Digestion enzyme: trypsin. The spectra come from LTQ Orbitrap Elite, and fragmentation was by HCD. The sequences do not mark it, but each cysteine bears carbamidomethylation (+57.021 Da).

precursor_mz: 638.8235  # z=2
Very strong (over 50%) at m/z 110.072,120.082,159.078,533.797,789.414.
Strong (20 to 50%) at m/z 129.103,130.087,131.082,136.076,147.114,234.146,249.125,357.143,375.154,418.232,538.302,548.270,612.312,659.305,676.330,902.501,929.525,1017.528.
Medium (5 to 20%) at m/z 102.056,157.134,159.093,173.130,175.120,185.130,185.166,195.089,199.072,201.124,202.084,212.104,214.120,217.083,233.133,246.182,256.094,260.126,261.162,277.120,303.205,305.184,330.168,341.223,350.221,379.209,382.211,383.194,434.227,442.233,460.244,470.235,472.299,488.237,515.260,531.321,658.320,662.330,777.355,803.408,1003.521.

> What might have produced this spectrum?
1. TGTDLLQNEASK (99%)

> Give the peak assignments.
y1 147.114; y2 234.146; y3 305.184; y4 434.227; y5 548.270; y6 676.330; y7 789.414; y8 902.501; y9 1017.528; b2 159.078; b3 260.126; b4 375.154; b5 488.237; y1-H2O 129.103; y1-NH3 130.087; y6-H2O 658.320; y6-NH3 659.305; b4-H2O 357.143; a2 131.082; a5 460.244; int TDL 330.168; immonium E 102.056

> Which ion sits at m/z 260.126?
m/z 260.126: b3, the first 3 residues (TGT), charge 1+.